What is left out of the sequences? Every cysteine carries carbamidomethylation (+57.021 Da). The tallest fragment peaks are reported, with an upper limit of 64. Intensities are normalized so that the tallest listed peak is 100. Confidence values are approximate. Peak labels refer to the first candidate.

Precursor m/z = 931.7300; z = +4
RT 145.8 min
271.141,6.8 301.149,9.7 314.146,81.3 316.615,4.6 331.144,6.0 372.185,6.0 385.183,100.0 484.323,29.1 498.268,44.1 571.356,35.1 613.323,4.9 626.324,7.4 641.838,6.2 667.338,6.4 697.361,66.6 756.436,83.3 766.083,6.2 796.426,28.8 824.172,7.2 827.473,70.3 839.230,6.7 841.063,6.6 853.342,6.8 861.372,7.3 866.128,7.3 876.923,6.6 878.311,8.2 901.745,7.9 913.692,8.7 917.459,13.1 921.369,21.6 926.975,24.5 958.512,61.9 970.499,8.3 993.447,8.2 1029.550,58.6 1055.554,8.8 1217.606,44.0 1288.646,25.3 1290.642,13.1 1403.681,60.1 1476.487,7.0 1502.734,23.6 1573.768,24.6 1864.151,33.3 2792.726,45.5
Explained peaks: 484.323 y4, 571.356 y5, 756.436 y7, 827.473 y8, 958.512 y9, 1029.550 y10, 1217.606 y12, 1288.646 y13, 1403.681 y14, 1502.734 y15, 1573.768 y16, 314.146 b3, 385.183 b4, 498.268 b5, 626.324 b6, 697.361 b7, 796.426 b8, 271.141 internal QAA, 301.149 internal VNS, 331.144 internal AGMA, 372.185 internal AVNS
Interpretation: (+43.01)-AQAALQAVNSVQSGNLALAASAAAVDAGMAMAGQSPVLR (40%)
Measured neutral mass: 3722.891 Da

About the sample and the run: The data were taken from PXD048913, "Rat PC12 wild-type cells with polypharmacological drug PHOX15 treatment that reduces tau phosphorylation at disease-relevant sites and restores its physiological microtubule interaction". Sample origin: Rattus norvegicus. Enzyme used for proteolysis: trypsin. These spectra were measured on Q Exactive.